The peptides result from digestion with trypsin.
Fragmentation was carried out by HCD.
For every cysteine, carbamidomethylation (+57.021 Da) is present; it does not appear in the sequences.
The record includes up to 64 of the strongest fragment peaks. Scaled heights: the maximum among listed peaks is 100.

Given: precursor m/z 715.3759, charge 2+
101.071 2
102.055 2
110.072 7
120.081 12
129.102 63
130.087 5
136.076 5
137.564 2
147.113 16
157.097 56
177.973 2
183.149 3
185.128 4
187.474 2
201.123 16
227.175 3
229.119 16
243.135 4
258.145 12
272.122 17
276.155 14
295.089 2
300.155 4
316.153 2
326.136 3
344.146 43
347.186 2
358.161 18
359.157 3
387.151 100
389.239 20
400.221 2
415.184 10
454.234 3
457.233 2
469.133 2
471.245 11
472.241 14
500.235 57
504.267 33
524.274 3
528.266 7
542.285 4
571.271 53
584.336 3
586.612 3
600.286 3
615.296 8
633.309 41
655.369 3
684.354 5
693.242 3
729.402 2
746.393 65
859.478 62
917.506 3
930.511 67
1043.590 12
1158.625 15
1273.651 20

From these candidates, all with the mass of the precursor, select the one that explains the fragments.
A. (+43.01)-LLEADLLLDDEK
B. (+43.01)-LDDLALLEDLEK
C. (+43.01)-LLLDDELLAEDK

B, that is, (+43.01)-LDDLALLEDLEK. Matched ions (b and y): 4 for A, 17 for B and 3 for C.

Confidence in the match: very high, 99%
Peak identities: 102.055 [E immonium] | 129.102 [a1] | 130.087 [y1-NH3] | 147.113 [y1] | 157.097 [b1] | 185.128 [int(LA)] | 201.123 [int(DL-CO)] | 227.175 [int(LL)] | 229.119 [int(DL)] | 243.135 [int(LE)] | 258.145 [y2-H2O] | 272.122 [b2] | 276.155 [y2] | 300.155 [int(DLA)] | 344.146 [int(DDL)] | 358.161 [int(LED)] | 359.157 [a3] | 387.151 [b3] | 389.239 [y3] | 415.184 [int(DDLA)] | 471.245 [int(LLED)] | 472.241 [a4] | 500.235 [b4] | 504.267 [y4] | 571.271 [b5] | 615.296 [y5-H2O] | 633.309 [y5] | 684.354 [b6] | 746.393 [y6] | 859.478 [y7] | 930.511 [y8] | 1043.590 [y9] | 1158.625 [y10] | 1273.651 [y11]